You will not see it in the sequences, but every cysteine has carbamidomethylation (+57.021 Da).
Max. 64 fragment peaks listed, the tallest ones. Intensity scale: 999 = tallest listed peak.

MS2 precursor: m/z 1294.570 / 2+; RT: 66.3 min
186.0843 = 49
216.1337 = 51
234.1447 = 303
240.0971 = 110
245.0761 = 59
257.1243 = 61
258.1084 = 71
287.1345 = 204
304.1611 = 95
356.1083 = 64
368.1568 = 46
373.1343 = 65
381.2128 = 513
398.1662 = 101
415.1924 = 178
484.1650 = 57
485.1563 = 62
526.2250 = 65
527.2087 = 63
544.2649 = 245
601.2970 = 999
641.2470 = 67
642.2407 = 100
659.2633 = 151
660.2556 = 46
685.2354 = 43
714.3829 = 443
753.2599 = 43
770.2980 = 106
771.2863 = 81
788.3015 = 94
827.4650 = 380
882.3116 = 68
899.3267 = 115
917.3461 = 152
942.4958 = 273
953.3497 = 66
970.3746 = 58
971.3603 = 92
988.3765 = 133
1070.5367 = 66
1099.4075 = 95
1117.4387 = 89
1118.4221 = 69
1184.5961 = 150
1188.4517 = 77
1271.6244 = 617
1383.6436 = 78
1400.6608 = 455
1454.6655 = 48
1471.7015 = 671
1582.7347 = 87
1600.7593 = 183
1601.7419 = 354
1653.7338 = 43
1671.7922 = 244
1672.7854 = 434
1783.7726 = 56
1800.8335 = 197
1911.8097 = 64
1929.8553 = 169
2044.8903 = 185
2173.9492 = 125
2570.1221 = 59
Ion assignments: 216.1337 (y2-H2O), 234.1447 (y2), 240.0971 (internal-QE-H2O), 245.0761 (internal-ED), 257.1243 (internal-QQ), 258.1084 (internal-QE), 287.1345 (b3), 368.1568 (internal-GYF), 373.1343 (internal-QED), 381.2128 (y3), 398.1662 (b4-NH3), 415.1924 (b4), 526.2250 (b5-H2O), 527.2087 (b5-NH3), 601.2970 (y5), 641.2470 (b6-H2O), 642.2407 (b6-NH3), 659.2633 (b6), 714.3829 (y6), 770.2980 (b7-H2O), 771.2863 (b7-NH3), 788.3015 (b7), 827.4650 (y7), 899.3267 (b8-H2O), 917.3461 (b8), 942.4958 (y8), 970.3746 (b9-H2O), 971.3603 (b9-NH3), 988.3765 (b9), 1070.5367 (y9), 1099.4075 (b10-H2O), 1117.4387 (b10), 1184.5961 (y10), 1188.4517 (b11), 1271.6244 (y11), 1383.6436 (y12-NH3), 1400.6608 (y12), 1454.6655 (y13-NH3), 1471.7015 (y13), 1582.7347 (y14-H2O), 1600.7593 (y14), 1671.7922 (y15), 1672.7854 (y15 isotope), 1783.7726 (y16-NH3), 1800.8335 (y16), 1929.8553 (y17), 2044.8903 (b19), 2173.9492 (y19)
Peptide candidates:
  TGQQEDEEAEAESNQDLLGYFSK - 0.99
Mods: none
Molecular formula: C108H162N28O46
Share of listed intensity explained: 87%
Backbone bonds with an ion: 18 of 22

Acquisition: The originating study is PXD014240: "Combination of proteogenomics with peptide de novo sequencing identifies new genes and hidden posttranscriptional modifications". Organism: Sordaria macrospora. Sample conditions: strain: R19027 (wild type); genotype: wild type; genome: PRJNA391581; material: mycelium; time: 7 days; medium: BMM liquid medium; method: trypsin digestion, pH 8. The digest was prepared with trypsin.